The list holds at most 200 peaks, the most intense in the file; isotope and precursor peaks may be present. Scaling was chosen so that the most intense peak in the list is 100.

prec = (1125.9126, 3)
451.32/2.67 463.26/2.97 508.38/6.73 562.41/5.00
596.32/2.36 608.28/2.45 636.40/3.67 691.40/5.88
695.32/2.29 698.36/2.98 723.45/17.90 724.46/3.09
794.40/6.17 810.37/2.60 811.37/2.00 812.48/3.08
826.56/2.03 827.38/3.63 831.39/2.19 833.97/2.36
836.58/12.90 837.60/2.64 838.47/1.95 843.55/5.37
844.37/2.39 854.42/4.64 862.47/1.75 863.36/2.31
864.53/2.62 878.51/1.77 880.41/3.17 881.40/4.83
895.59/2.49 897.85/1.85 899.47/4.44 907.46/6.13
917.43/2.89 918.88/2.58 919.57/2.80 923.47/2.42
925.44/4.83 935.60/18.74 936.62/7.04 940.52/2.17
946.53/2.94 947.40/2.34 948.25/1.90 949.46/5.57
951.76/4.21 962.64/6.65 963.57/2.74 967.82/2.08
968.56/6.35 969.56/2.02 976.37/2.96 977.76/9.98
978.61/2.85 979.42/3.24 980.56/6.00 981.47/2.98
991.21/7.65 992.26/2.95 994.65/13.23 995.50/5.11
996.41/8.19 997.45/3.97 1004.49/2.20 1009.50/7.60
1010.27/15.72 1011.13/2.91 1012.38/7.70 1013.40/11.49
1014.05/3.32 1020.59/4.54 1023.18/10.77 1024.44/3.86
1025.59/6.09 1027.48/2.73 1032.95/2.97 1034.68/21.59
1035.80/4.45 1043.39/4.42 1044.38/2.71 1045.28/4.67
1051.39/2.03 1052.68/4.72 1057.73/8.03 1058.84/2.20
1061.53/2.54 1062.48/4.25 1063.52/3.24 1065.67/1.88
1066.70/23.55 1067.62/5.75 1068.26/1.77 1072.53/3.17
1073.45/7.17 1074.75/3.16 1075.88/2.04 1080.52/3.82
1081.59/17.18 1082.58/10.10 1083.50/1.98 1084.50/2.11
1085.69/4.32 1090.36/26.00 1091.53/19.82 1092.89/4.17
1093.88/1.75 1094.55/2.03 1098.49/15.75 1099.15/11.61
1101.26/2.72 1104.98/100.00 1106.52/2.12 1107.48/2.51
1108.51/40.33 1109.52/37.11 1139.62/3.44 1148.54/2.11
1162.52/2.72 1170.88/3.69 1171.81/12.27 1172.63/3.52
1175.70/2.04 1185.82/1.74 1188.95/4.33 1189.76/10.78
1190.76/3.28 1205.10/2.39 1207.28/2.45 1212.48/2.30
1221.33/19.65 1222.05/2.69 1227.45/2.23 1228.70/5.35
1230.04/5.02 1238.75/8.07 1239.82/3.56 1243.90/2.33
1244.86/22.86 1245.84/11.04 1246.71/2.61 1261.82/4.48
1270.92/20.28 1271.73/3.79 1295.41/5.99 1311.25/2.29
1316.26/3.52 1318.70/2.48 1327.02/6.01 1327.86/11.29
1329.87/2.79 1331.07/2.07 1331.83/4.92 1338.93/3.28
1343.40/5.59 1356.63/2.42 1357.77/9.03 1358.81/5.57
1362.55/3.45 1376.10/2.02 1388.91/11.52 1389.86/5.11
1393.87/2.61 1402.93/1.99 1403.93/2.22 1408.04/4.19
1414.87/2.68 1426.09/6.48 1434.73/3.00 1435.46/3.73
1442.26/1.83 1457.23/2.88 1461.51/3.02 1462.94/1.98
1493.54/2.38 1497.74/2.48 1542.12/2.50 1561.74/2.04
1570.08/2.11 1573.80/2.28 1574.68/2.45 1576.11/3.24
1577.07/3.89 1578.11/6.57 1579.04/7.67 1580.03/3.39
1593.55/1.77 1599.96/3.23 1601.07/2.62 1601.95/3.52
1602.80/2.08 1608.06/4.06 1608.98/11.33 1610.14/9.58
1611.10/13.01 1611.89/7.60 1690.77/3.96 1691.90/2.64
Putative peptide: (tmtpro)-SAVEYNIFEGM(ox)EC(cam)HGSPLVVISQGK(tmtpro)
Match probability: 99%
Could also be: n/a
Mods: a TMTpro tag on the N-terminus, oxidation on M11, carbamidomethylation on C13 and a TMTpro tag on K25
Chemical formula: C136[13C]14H237N33[15N]4O46S2
Calculated mass: 3374.7136 Da
Bonds covered: 20 of 24
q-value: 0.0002
From protein: Dihydropyrimidinase-related protein 1 (CRMP1, Q14194)
Species: Homo sapiens
Identified fragments: 451.32 [y1], 463.26 [b2], 508.38 [y2], 562.41 [b3], 636.40 [y3], 691.40 [b4], 723.45 [y4], 724.46 [y4 iso1], 836.58 [y5], 837.60 [y5 iso1], 854.42 [b5], 935.60 [y6], 936.62 [y6 iso1], 968.56 [b6], 969.56 [b6 iso1], 994.65 [b14^2], 1010.27 [y16^2], 1023.18 [b15^2], 1034.68 [y7], 1035.80 [y7 iso1], 1057.73 [b16-18^2], 1066.70 [b16^2], 1081.59 [b7], 1082.58 [b7 iso1], 1171.81 [b18^2], 1221.33 [b19^2], 1228.70 [b8], 1244.86 [y9], 1245.84 [y9 iso1], 1270.92 [b20^2], 1331.83 [y10], 1357.77 [b9], 1358.81 [b9 iso1], 1388.91 [y11], 1389.86 [y11 iso1], 1561.74 [b11], 1690.77 [b12], 1691.90 [b12 iso1]

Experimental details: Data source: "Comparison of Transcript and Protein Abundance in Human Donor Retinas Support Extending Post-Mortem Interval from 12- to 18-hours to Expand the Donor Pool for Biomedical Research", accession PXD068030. The sample originates from Homo sapiens. Conditions of this sample: material: retina (macular punch inferior to fovea); mixed in multiplex: post-mortem interval 12 h and 18 h, 7 donors; fraction: high pH fraction 29% acetonitrile. The peptides result from digestion with trypsin. Tandem mass spectra were obtained on Orbitrap Eclipse by means of CID fragmentation. Expect fragment mass errors of up to 0.5 m/z.